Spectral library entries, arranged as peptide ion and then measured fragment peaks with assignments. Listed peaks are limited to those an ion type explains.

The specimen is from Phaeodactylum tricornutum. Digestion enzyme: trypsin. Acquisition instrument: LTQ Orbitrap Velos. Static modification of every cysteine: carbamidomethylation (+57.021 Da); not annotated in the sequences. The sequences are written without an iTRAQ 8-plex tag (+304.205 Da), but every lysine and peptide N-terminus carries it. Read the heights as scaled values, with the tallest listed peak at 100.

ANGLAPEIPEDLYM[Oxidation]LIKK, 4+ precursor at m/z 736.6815
937.547; 100 [y10++] / 731.432; 71 [b5] / 227.103; 39 [int PE]
625.367; 39 [y10+++] / 957.529; 38 [b7] / 660.395; 26 [b4]
1070.611; 22 [b8] / 547.311; 21 [b3] / 905.548; 19 [y10-CH4SO++]
451.316; 19 [y1] / 1107.136; 19 [y13++] / 340.187; 16 [int PEI]
738.428; 12 [y13+++] / 342.129; 9 [int PED] / 710.441; 9 [y6++]
199.108; 8 [int PE-CO] / 442.311; 8 [y2++] / 824.500; 8 [y8++]
994.091; 7 [y11++] / 498.850; 6 [y3++] / 889.018; 6 [y9++]
628.916; 6 [y5++] / 663.393; 6 [y11+++ iso1] / 455.215; 5 [int IPED]
305.209; 5 [cleaved tag] / 766.983; 5 [y7++] / 555.393; 5 [y4++]
298.140; 5 [int APE] / 136.076; 4 [imm. Y] / 663.060; 4 [y11+++]
632.398; 3 [a4] / 376.249; 3 [b1] / 883.618; 2 [y2]
Chance of being right: 99%

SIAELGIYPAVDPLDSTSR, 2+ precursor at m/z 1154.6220
775.393; 100 [y7] / 450.231; 38 [y4] / 392.242; 28 [b1]
705.405; 21 [b4] / 875.510; 19 [b6] / 505.326; 14 [b2]
576.363; 13 [b3] / 1157.581; 8 [y11] / 175.119; 8 [y1]
818.489; 8 [b5] / 477.330; 8 [a2] / 383.192; 7 [int PAVD]
758.372; 7 [y7-NH3] / 757.383; 7 [y7-H2O] / 326.171; 6 [int DPL]
988.591; 6 [b7] / 487.317; 5 [b2-H2O] / 1491.752; 4 [y14 iso1]
677.414; 4 [a4] / 1320.645; 4 [y12] / 1603.827; 3 [y15]
565.259; 3 [y5] / 169.097; 3 [int PA] / 1490.748; 3 [y14]
364.248; 3 [a1] / 432.220; 3 [y4-H2O] / 548.360; 3 [a3]
245.125; 3 [y2-NH3] / 262.151; 3 [y2] / 548.234; 2 [y5-NH3]
136.075; 2 [imm. Y] / 211.145; 2 [int PL] / 183.148; 2 [int PL-CO]
158.092; 2 [y1-NH3] / 363.197; 2 [y3] / 268.165; 2 [int PAV]
790.493; 2 [a5] / 1151.645; 1 [b8] / 112.087; 1 [imm. R-NH3]
1803.906; 1 [y17] / 1732.858; 1 [y16] / 873.404; 1 [y8-NH3]
Chance of being right: 99%